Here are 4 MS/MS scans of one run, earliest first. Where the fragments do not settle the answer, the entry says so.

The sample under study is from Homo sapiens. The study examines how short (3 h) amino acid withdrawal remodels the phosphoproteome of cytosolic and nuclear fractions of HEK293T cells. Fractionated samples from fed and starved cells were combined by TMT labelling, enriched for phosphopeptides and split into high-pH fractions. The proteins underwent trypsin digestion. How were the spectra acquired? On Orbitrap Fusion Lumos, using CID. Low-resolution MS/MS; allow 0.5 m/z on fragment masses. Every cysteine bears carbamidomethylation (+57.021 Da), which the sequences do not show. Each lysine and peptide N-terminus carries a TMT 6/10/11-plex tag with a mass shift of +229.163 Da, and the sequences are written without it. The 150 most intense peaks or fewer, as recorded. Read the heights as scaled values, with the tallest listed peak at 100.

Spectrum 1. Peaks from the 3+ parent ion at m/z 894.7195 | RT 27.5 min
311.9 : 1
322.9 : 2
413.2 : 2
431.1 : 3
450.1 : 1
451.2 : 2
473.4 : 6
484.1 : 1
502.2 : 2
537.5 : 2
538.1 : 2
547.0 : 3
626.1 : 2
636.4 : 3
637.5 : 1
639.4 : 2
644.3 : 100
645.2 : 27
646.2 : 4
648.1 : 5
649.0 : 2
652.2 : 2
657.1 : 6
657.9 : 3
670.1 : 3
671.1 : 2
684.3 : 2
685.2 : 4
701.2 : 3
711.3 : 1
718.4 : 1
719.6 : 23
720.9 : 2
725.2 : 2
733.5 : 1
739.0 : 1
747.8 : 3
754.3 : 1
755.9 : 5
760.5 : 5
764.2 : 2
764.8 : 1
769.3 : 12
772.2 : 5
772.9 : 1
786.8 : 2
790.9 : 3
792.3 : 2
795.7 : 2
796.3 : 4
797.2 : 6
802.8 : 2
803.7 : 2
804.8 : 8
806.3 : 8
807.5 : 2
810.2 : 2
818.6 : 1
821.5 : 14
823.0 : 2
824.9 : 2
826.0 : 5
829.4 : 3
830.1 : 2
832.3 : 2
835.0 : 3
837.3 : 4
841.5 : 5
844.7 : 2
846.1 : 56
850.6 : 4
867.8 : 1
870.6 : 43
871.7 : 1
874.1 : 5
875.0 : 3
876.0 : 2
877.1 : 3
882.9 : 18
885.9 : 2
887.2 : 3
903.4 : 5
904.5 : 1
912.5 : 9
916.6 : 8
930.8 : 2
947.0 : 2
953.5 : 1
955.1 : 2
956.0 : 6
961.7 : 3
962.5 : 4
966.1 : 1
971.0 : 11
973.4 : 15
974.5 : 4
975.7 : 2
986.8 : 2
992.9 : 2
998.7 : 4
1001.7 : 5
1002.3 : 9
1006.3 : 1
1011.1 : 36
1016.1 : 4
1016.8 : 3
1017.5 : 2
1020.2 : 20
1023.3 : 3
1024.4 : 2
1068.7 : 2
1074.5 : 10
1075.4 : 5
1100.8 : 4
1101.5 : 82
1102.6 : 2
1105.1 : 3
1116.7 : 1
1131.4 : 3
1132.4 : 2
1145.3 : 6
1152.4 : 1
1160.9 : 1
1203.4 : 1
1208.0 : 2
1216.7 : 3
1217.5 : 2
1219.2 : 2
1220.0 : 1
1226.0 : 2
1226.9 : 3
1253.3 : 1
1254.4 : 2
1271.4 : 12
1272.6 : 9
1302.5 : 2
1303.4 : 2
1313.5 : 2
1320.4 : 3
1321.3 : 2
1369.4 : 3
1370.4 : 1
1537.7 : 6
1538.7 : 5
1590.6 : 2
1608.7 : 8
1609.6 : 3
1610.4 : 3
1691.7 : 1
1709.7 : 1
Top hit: SEDGTPAEDGT[Phospho]PAATGGSQPPSMGR (near certain)
Monoisotopic mass: 2681.1479 Da; Observed mass: 2681.137 Da
What each peak is:
644.3: y6
916.6: y9
973.4: y10
1074.5: y11
1216.7: y13
747.8: y15²⁺
719.6: b5
1131.4: b9
1369.4: b11
1537.7: b13
769.3: b13²⁺
1608.7: b14
912.5: b17²⁺
956.0: b18²⁺
1020.2: b19²⁺
1271.4: b11-H3PO4
755.9: b14-H3PO4²⁺
806.3: b15-H3PO4²⁺
835.0: b16-H3PO4²⁺
971.0: b19-H3PO4²⁺
1011.1: b19-H2O²⁺
645.2: y6 13C
974.5: y10 13C
1075.4: y11 13C
1132.4: b9 13C
1370.4: b11 13C
1538.7: b13 13C
1609.6: b14 13C

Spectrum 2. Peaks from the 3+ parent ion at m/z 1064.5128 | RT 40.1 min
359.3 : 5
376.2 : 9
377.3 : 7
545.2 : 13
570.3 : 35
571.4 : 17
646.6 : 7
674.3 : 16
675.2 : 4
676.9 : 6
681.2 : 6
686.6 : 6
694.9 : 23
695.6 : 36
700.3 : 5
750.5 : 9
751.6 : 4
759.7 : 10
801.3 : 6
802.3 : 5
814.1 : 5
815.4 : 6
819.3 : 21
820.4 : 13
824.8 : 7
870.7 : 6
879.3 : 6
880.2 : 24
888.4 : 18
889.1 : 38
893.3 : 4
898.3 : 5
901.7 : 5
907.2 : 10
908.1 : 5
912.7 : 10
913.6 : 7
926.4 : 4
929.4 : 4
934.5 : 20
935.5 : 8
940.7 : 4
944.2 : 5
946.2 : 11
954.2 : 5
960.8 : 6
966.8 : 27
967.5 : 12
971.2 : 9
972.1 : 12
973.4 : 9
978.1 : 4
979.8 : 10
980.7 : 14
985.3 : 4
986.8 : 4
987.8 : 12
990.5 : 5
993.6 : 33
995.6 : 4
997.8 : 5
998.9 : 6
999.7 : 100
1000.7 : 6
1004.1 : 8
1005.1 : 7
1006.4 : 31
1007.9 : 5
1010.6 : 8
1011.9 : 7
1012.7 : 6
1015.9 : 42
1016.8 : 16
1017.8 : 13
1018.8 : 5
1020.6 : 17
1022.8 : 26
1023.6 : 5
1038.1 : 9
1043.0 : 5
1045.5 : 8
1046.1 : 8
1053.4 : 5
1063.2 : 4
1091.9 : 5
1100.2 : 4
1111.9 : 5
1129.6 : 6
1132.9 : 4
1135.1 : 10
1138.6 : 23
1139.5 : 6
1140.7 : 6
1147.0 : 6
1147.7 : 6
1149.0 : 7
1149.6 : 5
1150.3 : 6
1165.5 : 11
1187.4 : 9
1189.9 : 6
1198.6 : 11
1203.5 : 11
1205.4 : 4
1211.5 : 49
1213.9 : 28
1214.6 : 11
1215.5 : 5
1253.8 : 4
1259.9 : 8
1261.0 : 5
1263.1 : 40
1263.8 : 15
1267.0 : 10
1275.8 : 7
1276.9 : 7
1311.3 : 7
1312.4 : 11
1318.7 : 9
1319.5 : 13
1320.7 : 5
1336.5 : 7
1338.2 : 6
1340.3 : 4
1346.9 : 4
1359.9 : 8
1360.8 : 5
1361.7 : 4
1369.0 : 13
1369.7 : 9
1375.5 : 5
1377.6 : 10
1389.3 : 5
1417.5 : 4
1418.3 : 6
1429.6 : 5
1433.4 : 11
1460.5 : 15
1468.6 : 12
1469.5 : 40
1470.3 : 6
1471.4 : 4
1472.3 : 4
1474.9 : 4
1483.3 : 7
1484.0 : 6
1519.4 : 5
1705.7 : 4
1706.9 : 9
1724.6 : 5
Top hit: EGEEPTVYS[Phospho]DEEEPKDESARK (likely) / EGEEPT[Phospho]VYSDEEEPKDESARK (long shot)
Observed mass: 3190.517 Da
What each peak is, assuming the first:
376.2: y1
819.3: y5
934.5: y6
694.9: y8²⁺
759.7: y9²⁺
888.4: y11²⁺
946.2: y12²⁺
1211.5: y16²⁺
1259.9: y17²⁺
545.2: b3
674.3: b4
1129.6: b15²⁺
1187.4: b16²⁺
980.7: y13-H3PO4²⁺
1020.6: y13-H2O²⁺
1203.5: b9-H3PO4
1318.7: b10-H3PO4
1705.7: b13-H3PO4
675.2: b4 13C
820.4: y5 13C
935.5: y6 13C

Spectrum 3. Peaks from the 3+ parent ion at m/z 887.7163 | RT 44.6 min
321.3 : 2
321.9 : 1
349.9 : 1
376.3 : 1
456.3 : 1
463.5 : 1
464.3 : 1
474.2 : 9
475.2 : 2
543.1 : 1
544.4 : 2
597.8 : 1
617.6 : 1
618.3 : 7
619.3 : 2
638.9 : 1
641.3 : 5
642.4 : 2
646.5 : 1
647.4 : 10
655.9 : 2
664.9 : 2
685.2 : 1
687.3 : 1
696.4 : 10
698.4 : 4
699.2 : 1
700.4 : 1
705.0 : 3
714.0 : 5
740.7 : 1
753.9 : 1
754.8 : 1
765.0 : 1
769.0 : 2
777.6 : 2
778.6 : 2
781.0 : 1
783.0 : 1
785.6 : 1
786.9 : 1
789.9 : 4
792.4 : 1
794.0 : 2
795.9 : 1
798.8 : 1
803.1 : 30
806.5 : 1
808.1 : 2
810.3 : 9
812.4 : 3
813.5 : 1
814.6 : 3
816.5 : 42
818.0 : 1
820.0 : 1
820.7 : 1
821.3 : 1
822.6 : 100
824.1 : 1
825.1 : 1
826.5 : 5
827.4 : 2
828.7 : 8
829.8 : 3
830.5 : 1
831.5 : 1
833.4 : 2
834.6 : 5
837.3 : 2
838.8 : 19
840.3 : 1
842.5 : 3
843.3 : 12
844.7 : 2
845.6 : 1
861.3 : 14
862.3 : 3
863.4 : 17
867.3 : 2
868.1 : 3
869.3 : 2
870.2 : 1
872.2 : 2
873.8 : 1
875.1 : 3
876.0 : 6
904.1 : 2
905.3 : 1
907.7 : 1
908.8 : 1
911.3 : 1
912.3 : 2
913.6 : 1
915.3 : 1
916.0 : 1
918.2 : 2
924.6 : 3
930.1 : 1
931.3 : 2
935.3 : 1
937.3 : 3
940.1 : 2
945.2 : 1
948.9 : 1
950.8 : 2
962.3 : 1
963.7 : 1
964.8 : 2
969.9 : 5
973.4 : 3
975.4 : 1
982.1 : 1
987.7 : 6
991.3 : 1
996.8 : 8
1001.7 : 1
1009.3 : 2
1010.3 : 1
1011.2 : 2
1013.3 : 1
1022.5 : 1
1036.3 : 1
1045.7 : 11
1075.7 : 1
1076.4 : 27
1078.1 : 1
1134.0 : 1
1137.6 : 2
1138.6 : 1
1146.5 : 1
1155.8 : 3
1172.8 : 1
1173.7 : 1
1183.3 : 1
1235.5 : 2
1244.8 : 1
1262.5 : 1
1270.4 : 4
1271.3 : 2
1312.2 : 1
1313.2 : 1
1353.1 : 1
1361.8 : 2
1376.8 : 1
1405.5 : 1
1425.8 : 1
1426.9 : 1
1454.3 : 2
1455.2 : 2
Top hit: SWDSSS[Phospho]PVDRPEPEAAS[Phospho]PTTR (toss-up) / SWDSS[Phospho]SPVDRPEPEAAS[Phospho]PTTR (long shot) / SWDS[Phospho]SSPVDRPEPEAAS[Phospho]PTTR (long shot)
Observed mass: 2660.127 Da
What each peak is, assuming the first:
474.2: y4
641.3: y5
321.3: y5²⁺
912.3: y8
1009.3: y9
1235.5: y11
696.4: y12²⁺
1270.4: b9
940.1: b14²⁺
647.4: y12-H3PO4²⁺
973.4: y18-H3PO4²⁺
861.3: b6-H3PO4
826.5: b13-H3PO4²⁺
1045.7: b17-H3PO4²⁺
803.1: y15-H3PO4²⁺ or y14²⁺
843.3: y15-NH3²⁺ or y15-H2O²⁺
475.2: y4 13C
642.4: y5 13C
862.3: b6-H3PO4 13C
1010.3: y9 13C
1271.3: b9 13C

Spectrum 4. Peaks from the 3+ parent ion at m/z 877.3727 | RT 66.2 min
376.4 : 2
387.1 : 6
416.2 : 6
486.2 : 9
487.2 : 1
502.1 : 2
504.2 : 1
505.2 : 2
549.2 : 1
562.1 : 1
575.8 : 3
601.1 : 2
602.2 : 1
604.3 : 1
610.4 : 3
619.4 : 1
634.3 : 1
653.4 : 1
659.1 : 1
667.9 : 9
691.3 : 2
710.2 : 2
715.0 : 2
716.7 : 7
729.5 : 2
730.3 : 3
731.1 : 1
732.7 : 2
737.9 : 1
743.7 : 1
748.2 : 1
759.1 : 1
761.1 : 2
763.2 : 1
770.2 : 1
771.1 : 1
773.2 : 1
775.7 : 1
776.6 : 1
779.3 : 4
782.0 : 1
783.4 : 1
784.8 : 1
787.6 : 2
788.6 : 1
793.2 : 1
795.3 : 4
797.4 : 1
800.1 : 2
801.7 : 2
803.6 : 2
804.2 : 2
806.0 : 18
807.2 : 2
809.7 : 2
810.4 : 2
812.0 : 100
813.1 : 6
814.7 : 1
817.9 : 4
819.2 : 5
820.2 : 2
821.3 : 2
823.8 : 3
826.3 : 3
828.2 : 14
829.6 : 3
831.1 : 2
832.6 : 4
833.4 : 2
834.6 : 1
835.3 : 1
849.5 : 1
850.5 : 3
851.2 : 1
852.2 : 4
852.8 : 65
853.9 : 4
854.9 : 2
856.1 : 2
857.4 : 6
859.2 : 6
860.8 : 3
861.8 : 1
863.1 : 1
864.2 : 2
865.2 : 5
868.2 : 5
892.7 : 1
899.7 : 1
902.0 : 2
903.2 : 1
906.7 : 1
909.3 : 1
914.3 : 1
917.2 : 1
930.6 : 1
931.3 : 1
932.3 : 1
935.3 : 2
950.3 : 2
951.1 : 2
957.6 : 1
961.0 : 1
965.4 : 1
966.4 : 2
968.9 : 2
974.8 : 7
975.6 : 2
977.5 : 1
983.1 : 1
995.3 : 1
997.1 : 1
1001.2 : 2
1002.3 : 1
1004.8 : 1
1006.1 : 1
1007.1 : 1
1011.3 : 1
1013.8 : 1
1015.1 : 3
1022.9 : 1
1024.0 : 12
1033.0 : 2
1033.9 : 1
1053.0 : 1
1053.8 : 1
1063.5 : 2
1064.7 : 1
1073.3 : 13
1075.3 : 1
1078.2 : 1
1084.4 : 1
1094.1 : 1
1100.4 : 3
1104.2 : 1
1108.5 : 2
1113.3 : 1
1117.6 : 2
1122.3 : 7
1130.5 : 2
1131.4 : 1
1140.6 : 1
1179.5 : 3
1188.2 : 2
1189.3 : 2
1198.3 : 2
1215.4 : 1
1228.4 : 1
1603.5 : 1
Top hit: KEDTAFS[Phospho]DWS[Phospho]DEDVPDR (near certain)
Monoisotopic mass: 2629.1028 Da; Observed mass: 2629.096 Da
What each peak is:
387.1: y3
486.2: y4
730.3: y6
416.2: b3²⁺
575.8: b6²⁺
828.2: y7-NH3
1100.4: y9-H3PO4
806.0: y12-NH3²⁺
610.4: b7-H3PO4²⁺
667.9: b8-H3PO4²⁺
761.1: b9-H3PO4²⁺
902.0: b11-H3PO4²⁺
1024.0: b13-H3PO4²⁺
1179.5: b16-H3PO4²⁺
803.6: a3
1073.3: b14-H3PO4²⁺ or b13²⁺
487.2: y4 13C
731.1: y6 13C